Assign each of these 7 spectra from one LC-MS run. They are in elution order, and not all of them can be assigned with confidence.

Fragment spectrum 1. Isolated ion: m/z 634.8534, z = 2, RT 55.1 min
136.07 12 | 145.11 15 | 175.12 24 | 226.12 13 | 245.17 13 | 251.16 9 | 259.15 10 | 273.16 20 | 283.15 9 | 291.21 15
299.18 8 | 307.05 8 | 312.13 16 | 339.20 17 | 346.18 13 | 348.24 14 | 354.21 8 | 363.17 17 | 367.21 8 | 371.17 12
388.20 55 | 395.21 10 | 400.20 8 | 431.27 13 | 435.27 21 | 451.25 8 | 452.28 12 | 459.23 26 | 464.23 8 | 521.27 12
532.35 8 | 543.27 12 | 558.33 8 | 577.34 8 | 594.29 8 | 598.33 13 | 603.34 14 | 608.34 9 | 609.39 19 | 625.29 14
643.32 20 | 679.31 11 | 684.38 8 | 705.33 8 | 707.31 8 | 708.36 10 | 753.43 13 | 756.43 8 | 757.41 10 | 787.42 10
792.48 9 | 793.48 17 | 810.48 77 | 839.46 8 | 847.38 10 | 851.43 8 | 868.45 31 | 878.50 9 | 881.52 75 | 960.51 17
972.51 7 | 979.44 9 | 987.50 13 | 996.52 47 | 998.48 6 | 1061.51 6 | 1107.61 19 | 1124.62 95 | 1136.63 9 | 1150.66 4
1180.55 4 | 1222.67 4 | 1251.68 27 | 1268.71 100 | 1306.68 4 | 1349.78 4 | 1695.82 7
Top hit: (itraq4)-QDAPSPQILR, possible
Peak identities:
- 1268.71: parent
- 810.48: y7
- 881.52: y8
- 388.20: b2
- 459.23: b3
- 175.12: y1
- 273.16: b1
- 643.32: b5
- 339.20: internal PQI
- 625.29: b5-18
- 245.17: a1
- 371.17: b2-17
- 792.48: y7-18

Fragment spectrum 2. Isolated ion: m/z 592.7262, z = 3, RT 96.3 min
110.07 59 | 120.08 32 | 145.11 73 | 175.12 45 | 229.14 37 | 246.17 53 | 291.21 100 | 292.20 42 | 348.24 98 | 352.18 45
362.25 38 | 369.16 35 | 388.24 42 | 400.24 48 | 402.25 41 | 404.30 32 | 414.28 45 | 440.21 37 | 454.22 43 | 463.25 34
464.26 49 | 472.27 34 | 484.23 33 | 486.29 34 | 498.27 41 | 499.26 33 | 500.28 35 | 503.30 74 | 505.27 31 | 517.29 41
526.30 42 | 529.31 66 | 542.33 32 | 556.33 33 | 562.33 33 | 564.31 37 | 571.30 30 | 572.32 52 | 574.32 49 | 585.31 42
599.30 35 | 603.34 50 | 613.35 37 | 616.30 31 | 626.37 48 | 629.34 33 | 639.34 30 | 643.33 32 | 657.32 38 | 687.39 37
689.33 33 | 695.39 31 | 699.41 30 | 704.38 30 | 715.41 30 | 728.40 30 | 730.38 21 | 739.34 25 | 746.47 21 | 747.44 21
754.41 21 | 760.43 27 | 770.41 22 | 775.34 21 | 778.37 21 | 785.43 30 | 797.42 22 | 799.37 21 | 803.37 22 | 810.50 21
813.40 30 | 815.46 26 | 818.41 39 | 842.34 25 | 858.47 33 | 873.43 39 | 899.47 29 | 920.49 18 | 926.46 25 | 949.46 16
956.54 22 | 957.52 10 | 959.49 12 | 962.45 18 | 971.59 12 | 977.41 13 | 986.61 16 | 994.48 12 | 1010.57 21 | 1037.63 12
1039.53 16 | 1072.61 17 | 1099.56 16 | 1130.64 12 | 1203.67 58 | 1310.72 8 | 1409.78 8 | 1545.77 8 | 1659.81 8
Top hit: not identified

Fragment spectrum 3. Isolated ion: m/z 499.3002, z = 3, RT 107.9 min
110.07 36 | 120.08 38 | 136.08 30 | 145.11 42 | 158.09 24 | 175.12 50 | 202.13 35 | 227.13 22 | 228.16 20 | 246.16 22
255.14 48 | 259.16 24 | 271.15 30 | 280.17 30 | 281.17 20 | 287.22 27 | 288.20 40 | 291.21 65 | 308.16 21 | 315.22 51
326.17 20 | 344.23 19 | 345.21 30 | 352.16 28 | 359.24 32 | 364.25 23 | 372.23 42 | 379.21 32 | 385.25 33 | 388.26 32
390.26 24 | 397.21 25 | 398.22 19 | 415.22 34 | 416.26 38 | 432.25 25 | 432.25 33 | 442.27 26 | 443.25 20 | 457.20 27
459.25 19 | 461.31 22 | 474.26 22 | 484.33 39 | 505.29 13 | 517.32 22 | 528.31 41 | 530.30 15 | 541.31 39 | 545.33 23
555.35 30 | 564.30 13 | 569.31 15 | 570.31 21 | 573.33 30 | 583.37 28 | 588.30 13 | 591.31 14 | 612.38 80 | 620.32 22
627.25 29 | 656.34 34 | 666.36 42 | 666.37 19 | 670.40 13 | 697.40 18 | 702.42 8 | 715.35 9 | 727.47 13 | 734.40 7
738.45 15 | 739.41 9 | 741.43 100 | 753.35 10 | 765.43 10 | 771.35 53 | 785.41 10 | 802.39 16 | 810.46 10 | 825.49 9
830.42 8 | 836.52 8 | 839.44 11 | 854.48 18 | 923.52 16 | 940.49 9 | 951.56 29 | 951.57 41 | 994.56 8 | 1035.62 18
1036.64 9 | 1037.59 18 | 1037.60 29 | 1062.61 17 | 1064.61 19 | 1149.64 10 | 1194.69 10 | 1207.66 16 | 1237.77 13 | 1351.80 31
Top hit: no peptide assigned

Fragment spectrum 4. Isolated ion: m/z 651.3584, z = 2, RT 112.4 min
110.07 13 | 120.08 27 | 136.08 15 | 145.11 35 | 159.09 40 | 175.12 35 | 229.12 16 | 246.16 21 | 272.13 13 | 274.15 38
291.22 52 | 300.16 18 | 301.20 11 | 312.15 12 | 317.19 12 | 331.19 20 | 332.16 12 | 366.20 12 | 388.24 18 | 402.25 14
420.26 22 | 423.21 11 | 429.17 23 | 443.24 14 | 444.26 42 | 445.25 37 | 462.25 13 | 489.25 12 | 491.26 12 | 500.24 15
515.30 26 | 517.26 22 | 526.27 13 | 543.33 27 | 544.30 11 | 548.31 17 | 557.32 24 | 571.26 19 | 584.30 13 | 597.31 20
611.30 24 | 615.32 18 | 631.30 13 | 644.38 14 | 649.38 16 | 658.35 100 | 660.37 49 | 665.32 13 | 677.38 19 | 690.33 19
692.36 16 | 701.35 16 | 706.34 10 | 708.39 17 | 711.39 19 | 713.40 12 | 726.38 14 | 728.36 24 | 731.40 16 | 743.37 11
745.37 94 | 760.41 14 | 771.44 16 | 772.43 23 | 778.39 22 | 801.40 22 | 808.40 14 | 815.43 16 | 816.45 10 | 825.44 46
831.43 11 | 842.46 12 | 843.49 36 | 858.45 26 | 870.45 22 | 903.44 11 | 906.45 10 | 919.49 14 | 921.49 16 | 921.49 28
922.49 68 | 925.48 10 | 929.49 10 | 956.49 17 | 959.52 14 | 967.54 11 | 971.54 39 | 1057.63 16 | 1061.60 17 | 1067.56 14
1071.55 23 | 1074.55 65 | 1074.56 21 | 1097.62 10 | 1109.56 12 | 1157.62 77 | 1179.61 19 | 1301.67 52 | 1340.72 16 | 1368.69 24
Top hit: (itraq4)-WLIPMAEAAR, likely
Peak identities:
- 745.37: y7
- 159.09: immonium W
- 971.54: y9
- 175.12: y1
- 145.11: whole tag
- 858.45: y8
- 246.16: y2
- 331.19: b1
- 317.19: y3

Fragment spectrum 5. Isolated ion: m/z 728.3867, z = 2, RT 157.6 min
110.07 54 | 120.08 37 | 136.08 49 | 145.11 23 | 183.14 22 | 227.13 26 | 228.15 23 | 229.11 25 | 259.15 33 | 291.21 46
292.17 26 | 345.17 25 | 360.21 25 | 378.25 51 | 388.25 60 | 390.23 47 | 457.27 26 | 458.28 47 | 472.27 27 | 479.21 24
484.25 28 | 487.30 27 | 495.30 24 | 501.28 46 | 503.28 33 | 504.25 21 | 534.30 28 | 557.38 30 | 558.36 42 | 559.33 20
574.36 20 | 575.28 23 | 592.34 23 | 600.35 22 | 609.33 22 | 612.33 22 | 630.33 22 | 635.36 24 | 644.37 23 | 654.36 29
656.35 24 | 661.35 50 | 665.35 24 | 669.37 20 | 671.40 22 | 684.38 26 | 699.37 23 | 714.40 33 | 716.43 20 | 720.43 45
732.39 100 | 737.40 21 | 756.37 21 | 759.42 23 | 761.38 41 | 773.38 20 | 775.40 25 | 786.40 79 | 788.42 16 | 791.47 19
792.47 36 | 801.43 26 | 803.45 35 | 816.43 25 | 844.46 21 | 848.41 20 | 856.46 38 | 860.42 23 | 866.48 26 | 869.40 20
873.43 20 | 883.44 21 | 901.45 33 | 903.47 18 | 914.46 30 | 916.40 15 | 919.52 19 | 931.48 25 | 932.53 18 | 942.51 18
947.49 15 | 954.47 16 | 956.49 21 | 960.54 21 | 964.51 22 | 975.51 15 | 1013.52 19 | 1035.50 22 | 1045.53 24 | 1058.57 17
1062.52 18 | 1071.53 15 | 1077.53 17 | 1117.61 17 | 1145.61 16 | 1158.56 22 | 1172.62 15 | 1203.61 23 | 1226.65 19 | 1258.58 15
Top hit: unidentified

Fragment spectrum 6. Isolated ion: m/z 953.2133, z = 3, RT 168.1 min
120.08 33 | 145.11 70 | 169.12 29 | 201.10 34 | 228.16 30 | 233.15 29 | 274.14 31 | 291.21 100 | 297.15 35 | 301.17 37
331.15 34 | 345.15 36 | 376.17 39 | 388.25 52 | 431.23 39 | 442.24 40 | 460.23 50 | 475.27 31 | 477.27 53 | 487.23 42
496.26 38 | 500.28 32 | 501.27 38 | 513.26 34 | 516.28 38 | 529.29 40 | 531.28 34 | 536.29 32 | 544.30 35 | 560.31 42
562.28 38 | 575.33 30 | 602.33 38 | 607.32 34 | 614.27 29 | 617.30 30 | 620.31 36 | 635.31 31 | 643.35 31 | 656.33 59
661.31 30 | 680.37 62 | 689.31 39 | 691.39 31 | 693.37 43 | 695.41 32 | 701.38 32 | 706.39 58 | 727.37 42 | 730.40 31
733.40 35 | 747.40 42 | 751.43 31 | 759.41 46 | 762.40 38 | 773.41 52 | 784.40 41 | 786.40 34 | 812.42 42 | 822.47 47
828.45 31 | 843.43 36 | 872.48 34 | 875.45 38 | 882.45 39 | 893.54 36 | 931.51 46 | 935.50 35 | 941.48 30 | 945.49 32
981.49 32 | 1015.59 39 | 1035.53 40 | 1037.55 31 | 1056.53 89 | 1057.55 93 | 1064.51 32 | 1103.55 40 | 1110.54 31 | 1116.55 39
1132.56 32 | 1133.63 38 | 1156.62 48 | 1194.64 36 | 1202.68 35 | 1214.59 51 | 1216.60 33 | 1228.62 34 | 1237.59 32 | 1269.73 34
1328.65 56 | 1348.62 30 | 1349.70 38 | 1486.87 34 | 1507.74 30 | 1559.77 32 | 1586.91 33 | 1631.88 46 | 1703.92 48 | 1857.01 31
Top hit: none found

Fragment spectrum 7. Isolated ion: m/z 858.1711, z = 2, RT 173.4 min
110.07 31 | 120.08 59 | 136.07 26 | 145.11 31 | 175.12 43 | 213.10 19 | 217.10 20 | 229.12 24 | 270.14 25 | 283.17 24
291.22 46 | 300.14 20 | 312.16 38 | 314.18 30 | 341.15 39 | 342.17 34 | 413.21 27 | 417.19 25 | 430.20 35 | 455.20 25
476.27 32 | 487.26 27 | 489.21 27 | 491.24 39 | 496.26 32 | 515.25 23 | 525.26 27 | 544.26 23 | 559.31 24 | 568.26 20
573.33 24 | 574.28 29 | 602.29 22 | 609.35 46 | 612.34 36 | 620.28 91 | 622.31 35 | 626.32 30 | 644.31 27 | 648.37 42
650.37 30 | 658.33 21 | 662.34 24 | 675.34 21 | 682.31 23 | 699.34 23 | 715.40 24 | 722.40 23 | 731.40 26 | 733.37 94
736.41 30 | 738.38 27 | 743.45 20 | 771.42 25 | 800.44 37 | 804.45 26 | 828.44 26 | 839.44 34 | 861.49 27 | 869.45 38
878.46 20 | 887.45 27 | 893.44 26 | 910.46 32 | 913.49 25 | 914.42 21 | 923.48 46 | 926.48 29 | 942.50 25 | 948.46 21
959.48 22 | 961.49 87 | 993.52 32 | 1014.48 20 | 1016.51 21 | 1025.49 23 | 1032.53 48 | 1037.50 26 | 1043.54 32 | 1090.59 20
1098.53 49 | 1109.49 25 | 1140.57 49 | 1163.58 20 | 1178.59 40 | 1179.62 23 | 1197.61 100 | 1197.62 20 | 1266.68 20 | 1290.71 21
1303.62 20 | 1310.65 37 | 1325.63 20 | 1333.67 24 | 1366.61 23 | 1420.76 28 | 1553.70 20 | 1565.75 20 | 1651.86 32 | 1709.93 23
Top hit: no confident match

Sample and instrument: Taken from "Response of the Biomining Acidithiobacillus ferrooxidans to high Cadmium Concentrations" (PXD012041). Organism: Acidithiobacillus ferrooxidans ATCC 53993. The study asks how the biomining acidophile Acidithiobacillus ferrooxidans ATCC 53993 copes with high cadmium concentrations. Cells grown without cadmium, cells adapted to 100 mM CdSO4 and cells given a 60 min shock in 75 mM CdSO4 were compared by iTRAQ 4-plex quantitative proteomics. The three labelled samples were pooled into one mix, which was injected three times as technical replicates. Sample conditions: strain: ATCC 53993; material: cells; itraq mix: control (114), adapted to 100 mM CdSO4 (115), 60 min shock in 75 mM CdSO4 (116). The digestion used trypsin. The instrument in this experiment was TripleTOF 5600.